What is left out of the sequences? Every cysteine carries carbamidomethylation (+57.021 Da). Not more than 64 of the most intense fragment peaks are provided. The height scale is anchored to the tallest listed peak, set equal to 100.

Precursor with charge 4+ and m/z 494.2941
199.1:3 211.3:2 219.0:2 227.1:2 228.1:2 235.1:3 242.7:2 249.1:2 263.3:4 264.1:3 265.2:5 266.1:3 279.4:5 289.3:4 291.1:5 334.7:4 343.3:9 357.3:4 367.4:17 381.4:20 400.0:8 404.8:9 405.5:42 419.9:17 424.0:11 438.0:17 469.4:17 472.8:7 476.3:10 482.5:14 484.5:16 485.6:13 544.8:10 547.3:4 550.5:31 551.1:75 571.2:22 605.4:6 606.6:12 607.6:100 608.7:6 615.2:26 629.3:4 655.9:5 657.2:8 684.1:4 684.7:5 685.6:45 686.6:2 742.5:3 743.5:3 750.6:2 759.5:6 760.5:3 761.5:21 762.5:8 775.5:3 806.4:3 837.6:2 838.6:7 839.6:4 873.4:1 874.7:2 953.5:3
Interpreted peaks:
- 838.6: y7
- 419.9: y7^2
- 469.4: y8^2 +V
- 551.1: y9^2 +Y
- 607.6: y10^2 +I
- 405.5: y10^3
- 657.2: y11^2 +V
- 685.6: y12^2 +G
- 571.2: y15^3 +PLM
- 615.2: y16^3 +K[Label:2H(4)]
- 605.4: b5
- 761.5: b7 +GV
- 381.4: b7^2
- 438.0: b8^2 +I
- 343.3: b3-H2O
- 762.5: b7 isotope
- 839.6: y7 isotope
First choice: MK[Label:2H(4)]PLMGVIYVPLTDK[Label:2H(4)]EK[Label:2H(4)]
Chance of being right: 0.99
Next best: none close
Calculated monoisotopic mass: 1973.1483 Da
Precursor mass error: -0.5 ppm
Bonds covered: 8 of 16
Protein match: Protein-L-isoaspartate(D-aspartate) O-methyltransferase (PCMT1, P22061)
Location: 205-221
Species: Homo sapiens
Precursor neutral mass: 1973.147 Da
Residues whose order the peaks leave open: P3-M5, P11-K17

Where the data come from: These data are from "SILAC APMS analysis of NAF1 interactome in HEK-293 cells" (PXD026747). Origin (species): Homo sapiens. Conditions of this sample: strain: Flp-In T-REx 293; material: cells; time: 3 h induction. Protein digestion was performed with trypsin. MS/MS acquired on LTQ Orbitrap Elite. Expect fragment mass errors of up to 0.5 m/z.